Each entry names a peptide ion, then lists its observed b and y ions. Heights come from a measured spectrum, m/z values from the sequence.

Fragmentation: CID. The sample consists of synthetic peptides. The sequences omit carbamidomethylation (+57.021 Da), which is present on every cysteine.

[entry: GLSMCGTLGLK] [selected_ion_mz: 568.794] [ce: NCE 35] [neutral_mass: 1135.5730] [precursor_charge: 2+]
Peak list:
483.741=100 y9^2; 748.402=77 y7; 966.475=50 y9; 588.372=43 y6; 879.443=24 y8; 990.475=16 b10; 317.218=13 y3; 440.225=12 y8^2
258.145=11 b3; 531.350=11 y5; 549.216=11 b5; 820.369=7 b8; 430.302=7 y4; 374.705=6 y7^2; 389.185=3 b4; 171.113=3 b2
877.391=3 b9; 260.197=3 y2; 540.283=2 y10^2; 707.285=2 b7; 606.237=1 b6; 266.179=1 y5^2
$$$$

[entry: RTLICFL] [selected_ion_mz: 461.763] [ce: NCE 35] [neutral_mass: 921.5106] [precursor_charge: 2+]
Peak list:
644.355=100 b5; 279.170=75 y2; 439.201=68 y3; 484.324=60 b4; 791.423=47 b6; 396.215=31 b6^2; 371.240=10 b3; 552.285=8 y4
322.681=4 b5^2; 665.369=2 y5; 132.102=2 y1; 258.156=2 b2
$$$$

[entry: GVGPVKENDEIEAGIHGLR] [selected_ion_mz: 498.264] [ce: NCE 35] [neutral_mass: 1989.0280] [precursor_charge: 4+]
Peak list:
483.280=100 y9^2; 592.979=74 y16^3; 605.979=45 b18^3; 698.341=43 b14^2; 426.738=42 y8^2; 362.217=30 y7^2; 547.801=23 y10^2; 513.249=19 b10^2
157.097=19 b2; 482.283=18 y4; 560.629=18 y15^3; 634.312=12 b12^2; 441.893=12 y12^3; 595.367=12 y5; 448.727=10 b9^2; 569.791=10 b11^2
322.522=10 y9^3; 662.336=9 y12^2; 214.119=8 b3; 484.907=7 y13^3; 241.645=7 y4^2; 241.814=7 y7^3; 345.224=7 y3; 403.879=7 y11^3
410.240=6 b5; 605.315=6 y11^2; 549.278=5 b16^3; 527.606=5 y14^3; 298.187=4 y5^2; 326.698=4 y6^2; 667.377=4 b7; 652.389=4 y6
391.214=3 b8^2; 1025.490=3 b10; 175.119=3 y1; 568.285=3 b17^3; 781.420=3 b8; 723.426=2 y7; 199.127=2 y5^3; 288.203=2 y2
334.192=2 b7^2; 218.134=2 y6^3; 896.447=2 b9; 311.171=1 b4; 823.413=1 b16^2; 852.469=1 y8; 840.439=1 y15^2; 173.116=1 y3^2
1138.574=1 b11; 908.465=1 b18^2; 888.966=1 y16^2; 790.905=1 y14^2; 965.553=1 y9; 1094.595=1 y10; 161.433=1 y4^3
$$$$

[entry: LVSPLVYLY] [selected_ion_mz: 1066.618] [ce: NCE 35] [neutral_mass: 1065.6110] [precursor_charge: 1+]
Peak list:
885.544=100 b8; 772.460=54 b7; 767.434=51 y6; 609.397=32 b6; 854.466=29 y7; 510.329=10 b5; 397.245=6 b4; 557.297=2 y4
458.229=1 y3; 670.381=1 y5; 953.534=1 y8; 300.192=1 b3
$$$$

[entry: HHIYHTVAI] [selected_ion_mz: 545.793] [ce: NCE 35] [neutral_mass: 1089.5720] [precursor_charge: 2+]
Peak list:
480.246=100 b8^2; 444.727=48 b7^2; 395.193=19 b6^2; 477.264=18 y8^2; 816.461=7 y7; 275.125=7 b2; 888.448=5 b7; 688.331=4 b5
703.377=3 y6; 789.379=3 b6; 203.139=3 y2; 388.209=2 b3; 408.734=2 y7^2; 540.314=2 y5; 302.207=2 y3; 276.140=1 b4^2
953.520=1 y8; 403.255=1 y4; 959.485=1 b8; 270.661=1 y5^2; 551.273=1 b4; 352.192=1 y6^2
$$$$

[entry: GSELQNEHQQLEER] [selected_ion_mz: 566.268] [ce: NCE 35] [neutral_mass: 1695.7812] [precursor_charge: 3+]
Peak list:
712.350=100 y11^2; 776.871=75 y12^2; 591.779=71 y9^2; 470.236=32 y7^2; 387.187=16 b4; 802.405=14 y6; 274.103=12 b3; 546.288=12 y4
515.246=10 b5; 433.204=10 y3; 304.162=9 y2; 401.706=6 y6^2; 697.321=5 b12^2; 576.257=5 b10^2; 632.799=5 b11^2; 674.347=3 y5
758.332=3 b7; 629.289=3 b6; 761.842=2 b13^2; 175.119=1 y1; 895.390=1 b8; 939.464=1 y7; 217.106=1 y3^2; 337.677=1 y5^2
448.199=1 b8^2; 1023.449=1 b9; 820.387=1 y13^2; 1068.507=1 y8; 1151.508=1 b10; 1182.550=1 y9; 1264.592=1 b11
$$$$

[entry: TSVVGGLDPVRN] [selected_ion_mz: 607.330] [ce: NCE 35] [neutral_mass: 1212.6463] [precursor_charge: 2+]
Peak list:
827.437=100 y8; 485.283=70 y4; 541.304=52 b11^2; 926.505=45 y9; 770.416=37 y7; 729.378=33 b8; 513.291=22 y10^2; 387.224=20 b4
288.155=15 b3; 713.394=12 y6; 600.310=10 y5; 925.499=9 b10; 463.756=8 y9^2; 289.162=7 y2; 614.351=7 b7; 1081.600=7 b11
444.245=6 b5; 1025.574=5 y10; 388.230=5 y3; 501.267=3 b6; 556.807=2 y11^2; 826.430=1 b9; 189.087=1 b2; 414.222=1 y8^2
385.711=1 y7^2; 357.201=1 y6^2; 1112.606=1 y11
$$$$